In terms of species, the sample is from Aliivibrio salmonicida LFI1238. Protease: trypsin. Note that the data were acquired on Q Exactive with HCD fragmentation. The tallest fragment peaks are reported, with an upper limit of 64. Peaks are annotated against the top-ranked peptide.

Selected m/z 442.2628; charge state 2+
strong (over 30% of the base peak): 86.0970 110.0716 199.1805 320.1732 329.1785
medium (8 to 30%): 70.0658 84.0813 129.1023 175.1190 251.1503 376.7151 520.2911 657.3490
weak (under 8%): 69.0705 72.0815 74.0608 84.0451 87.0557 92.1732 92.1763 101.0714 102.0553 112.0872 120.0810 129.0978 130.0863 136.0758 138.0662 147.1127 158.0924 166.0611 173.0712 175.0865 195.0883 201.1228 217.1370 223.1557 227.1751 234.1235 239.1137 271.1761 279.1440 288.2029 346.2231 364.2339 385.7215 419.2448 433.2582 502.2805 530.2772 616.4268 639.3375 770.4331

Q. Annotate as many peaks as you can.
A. {"immonium T": 74.06, "immonium L/I": 86.10, "immonium H": 110.07, "immonium R-NH3": 112.09, "y1-NH3": 158.09, "y1": 175.12, "a2": 199.18, "int(LH-CO)": 223.16, "b2": 227.18, "int(HT)": 239.11, "int(LH)": 251.15, "y2-NH3": 271.18, "y2": 288.20, "y5-H2O^2+": 320.17, "y5^2+": 329.18, "b3-H2O": 346.22, "b3": 364.23, "y6-H2O^2+": 376.72, "y6^2+": 385.72, "y3": 419.24, "precursor-H2O^2+": 433.26, "y4-H2O": 502.28, "y4": 520.29, "y5-H2O": 639.34, "y5": 657.35, "y6": 770.43}

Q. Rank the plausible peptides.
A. ILHTMIR
Assignment confidence: confident

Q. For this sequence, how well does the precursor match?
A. The computed m/z is 442.2627; the error is therefore +0.1 ppm.